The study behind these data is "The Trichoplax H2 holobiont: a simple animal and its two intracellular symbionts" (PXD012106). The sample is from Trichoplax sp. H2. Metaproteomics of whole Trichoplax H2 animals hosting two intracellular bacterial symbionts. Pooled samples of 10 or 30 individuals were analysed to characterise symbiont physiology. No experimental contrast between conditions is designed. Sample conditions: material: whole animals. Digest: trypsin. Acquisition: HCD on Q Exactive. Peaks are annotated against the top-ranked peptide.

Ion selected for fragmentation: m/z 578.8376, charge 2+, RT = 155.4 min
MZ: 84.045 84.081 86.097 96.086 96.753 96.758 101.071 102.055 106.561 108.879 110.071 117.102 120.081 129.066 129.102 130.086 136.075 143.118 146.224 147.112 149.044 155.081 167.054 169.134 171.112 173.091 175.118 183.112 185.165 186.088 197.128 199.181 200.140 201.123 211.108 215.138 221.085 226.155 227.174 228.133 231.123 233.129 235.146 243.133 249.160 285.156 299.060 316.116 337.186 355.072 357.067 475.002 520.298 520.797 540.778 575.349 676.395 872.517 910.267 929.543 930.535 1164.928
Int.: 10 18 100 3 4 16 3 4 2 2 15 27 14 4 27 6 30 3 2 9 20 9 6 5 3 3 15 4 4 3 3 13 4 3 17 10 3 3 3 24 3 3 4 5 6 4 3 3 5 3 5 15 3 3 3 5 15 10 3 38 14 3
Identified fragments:
Imm-Q-NH3	84.045
Imm-L/I	86.097
Imm-Q	101.071
y1	175.118
a2	200.140
b2-NH3	211.108
b2	228.133
b3	285.156
y10-H2O++	520.298
y10-NH3++	520.797
y5	575.349
y6	676.395
y8	872.517
y9	929.543
ID: VQGPVTSISLR
Probability correct: 99%
Modifications: none
Intensity explained: 41%
Protein match: Cilia- and flagella-associated protein 52 (TRIADDRAFT_53754, B3RQ27)
Location: 291-301
Order taken from the database: V1-Q2, P4-V5, S7-L10